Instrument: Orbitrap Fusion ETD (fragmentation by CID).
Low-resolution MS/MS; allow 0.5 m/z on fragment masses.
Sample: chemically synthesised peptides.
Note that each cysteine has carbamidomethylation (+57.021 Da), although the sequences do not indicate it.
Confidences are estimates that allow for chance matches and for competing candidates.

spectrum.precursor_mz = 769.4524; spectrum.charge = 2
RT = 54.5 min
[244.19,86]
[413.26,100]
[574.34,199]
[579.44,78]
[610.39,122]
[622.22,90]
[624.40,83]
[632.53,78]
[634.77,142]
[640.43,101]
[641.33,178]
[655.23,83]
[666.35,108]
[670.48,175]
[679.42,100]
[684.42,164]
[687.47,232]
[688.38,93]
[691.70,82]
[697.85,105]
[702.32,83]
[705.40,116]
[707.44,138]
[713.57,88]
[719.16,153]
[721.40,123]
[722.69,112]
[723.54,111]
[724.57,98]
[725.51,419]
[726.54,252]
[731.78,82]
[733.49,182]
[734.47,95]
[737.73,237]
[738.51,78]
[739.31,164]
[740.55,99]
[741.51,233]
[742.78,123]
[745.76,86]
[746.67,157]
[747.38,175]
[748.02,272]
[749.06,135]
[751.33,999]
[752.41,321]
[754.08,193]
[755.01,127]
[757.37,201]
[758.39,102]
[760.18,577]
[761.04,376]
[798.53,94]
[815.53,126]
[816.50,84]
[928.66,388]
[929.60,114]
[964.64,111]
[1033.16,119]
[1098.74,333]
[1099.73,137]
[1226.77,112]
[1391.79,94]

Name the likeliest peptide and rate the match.
1. TPLQGILQLGQELK, 0.99

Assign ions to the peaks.
  574.34 y5
  610.39 b6
  670.48 y6-NH3 or y12^2
  687.47 y6
  688.38 y6 M+1
  705.40 b7-H2O
  719.16 y13^2
  760.18 p-H2O^2
  798.53 y7-NH3
  815.53 y7
  816.50 y7 M+1
  928.66 y8
  929.60 y8 M+1
  964.64 b9
  1098.74 y10
  1099.73 y10 M+1
  1226.77 y11
  1391.79 b13

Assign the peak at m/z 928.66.
m/z 928.66 is y8: the last 8 residues (LQLGQELK), charge 1+.

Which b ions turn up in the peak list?
b6, b9 and b13.

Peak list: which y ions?
y5, y6, y7, y8, y10, y11 and y13.